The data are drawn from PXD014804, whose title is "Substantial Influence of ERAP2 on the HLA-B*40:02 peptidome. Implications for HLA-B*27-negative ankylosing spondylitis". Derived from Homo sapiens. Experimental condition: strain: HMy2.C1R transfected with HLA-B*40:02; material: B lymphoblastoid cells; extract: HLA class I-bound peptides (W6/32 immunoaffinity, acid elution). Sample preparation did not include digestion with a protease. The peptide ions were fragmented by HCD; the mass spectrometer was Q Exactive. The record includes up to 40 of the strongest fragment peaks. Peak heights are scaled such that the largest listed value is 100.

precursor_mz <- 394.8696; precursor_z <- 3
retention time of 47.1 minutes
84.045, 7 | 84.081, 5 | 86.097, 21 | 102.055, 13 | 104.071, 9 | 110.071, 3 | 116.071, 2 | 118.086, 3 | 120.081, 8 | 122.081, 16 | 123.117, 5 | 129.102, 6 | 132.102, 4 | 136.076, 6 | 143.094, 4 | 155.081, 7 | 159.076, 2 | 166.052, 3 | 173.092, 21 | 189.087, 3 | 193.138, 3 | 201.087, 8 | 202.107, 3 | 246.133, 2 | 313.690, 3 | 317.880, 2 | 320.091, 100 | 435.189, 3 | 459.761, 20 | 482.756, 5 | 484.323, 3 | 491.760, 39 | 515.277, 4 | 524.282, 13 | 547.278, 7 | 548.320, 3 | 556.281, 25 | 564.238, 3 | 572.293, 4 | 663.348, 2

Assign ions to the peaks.
166.052  y1
548.320  y4
663.348  y5
491.760  y7++
556.281  y8++
201.087  b2
484.323  y4-CH4SO
459.761  y7-CH4SO++
482.756  y7-H2O++
524.282  y8-CH4SO++
547.278  y8-H2O++
173.092  a2
564.238  EYRD internal
84.045  imm(E-H2O)
86.097  imm(L/I)
102.055  imm(E)
136.076  imm(Y)

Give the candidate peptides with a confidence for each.
1) AEYRDIRLM[+15.9949]: 99%